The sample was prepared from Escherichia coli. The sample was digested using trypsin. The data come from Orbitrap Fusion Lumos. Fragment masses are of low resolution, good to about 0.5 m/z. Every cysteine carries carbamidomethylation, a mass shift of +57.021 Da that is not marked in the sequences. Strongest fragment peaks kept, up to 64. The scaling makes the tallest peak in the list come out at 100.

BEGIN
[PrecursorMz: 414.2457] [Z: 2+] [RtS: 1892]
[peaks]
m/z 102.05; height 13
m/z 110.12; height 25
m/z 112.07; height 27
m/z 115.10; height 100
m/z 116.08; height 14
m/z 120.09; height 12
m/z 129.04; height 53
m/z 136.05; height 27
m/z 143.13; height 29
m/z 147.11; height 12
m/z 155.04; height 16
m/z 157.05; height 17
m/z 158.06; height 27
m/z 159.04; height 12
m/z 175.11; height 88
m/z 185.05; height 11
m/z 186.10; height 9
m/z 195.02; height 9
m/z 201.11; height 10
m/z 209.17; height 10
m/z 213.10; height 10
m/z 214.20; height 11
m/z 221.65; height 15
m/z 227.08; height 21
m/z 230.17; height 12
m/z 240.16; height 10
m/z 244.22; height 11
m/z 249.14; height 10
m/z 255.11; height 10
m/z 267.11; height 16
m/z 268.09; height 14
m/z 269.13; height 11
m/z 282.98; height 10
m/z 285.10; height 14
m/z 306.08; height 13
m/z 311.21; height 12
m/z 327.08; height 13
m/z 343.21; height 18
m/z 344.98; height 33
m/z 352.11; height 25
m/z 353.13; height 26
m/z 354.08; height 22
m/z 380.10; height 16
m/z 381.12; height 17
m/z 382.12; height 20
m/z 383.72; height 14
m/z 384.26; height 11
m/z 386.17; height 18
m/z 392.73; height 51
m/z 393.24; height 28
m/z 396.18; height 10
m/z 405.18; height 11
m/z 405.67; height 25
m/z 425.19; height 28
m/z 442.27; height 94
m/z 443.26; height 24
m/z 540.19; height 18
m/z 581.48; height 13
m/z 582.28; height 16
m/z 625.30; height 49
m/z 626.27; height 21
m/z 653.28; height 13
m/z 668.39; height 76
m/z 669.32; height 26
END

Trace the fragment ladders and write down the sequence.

The neutral mass calculated from the precursor m/z 414.2457 and charge 2+ is 826.477 Da.

y ladder as read from the C-terminus, with water plus a proton (19.018) as the base:
y1 175.11: +156.09 = R
y3 344.98: +169.87 = maybe A + V, or G + L/I; order not shown
y4 442.27: +97.29 = P
Step from the last y ion to MH+: 385.21 = an unread stretch

The b ions, taken from the N-terminus, build up from a proton (1.007):
b(n) 143.13: +142.12 = possibly A + A
b(n) 230.17: +87.04 = S
b(n) 386.17: +156.00 = R
b(n) 540.19: +154.02 = maybe G + P; order not shown
b(n) 653.28: +113.09 = L/I
From the last b ion to the whole peptide (MH+ - H2O): 156.19 = R

Given the precursor mass, the b ion at 540.19 and the y ion at 344.98 break bonds that are 56.68 apart: G

Putting the steps together: [142.12 Da]SRPGLR. This is not a full sequence. Mass does not tell L from I, so L stands for either.

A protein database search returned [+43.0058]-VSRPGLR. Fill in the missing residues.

- [+43.0058]-V: calculated 142.074, observed 142.12
The peptide's calculated mass is 826.477 Da.

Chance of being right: 0.85
Peaks accounted for:
* 115.10 = a(1)
* 442.27 = y(4)
* 175.11 = y(1)
* 344.98 = y(3)
* 143.13 = b(1)
* 443.26 = y(4)+i
* 386.17 = b(3)
* 540.19 = b(5)
* 653.28 = b(6)
* 230.17 = b(2)
* 405.18 = parent-H2O²⁺